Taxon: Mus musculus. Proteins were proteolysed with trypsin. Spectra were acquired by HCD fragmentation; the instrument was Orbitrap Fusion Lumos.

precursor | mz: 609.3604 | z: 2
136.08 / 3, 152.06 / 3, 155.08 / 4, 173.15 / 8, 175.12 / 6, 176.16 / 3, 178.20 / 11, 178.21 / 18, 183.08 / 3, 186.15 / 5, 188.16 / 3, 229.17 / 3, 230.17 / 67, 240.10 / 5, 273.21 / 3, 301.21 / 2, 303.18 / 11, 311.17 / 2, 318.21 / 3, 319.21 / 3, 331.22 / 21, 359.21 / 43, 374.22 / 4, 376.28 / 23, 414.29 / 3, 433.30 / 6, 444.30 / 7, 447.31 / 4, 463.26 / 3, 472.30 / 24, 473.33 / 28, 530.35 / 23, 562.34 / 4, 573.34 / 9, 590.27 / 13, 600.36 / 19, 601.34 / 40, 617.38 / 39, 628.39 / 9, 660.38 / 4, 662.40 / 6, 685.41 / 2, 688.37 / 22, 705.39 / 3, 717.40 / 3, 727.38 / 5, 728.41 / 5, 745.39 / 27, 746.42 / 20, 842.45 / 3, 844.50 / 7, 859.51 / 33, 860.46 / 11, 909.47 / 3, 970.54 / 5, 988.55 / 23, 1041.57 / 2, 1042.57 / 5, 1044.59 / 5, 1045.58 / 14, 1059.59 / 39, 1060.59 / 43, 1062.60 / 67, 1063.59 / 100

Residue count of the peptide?
7 residues long.

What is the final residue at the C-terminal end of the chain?
Residue: lysine (K).

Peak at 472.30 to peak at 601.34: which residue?
A difference of 129.04 is observed; it matches glutamate (E), residue mass 129.04.

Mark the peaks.
* 376.28 = y1
* 473.33 = y2
* 530.35 = y3
* 617.38 = y4
* 746.42 = y5
* 859.51 = y6
* 359.21 = b1
* 472.30 = b2
* 601.34 = b3
* 688.37 = b4
* 745.39 = b5
* 842.45 = b6
* 728.41 = y5-H2O
* 727.38 = b5-H2O
* 331.22 = a1
* 444.30 = a2
* 573.34 = a3
* 660.38 = a4
* 717.40 = a5
* 600.36 = precursor-H2O++
* 155.08 = internal GP
* 230.17 = cleaved tag

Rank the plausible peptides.
[TMT6plex]-ELESGPK[TMT6plex]
How sure: 0.99

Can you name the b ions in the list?
b1, b2, b3, b4, b5 and b6.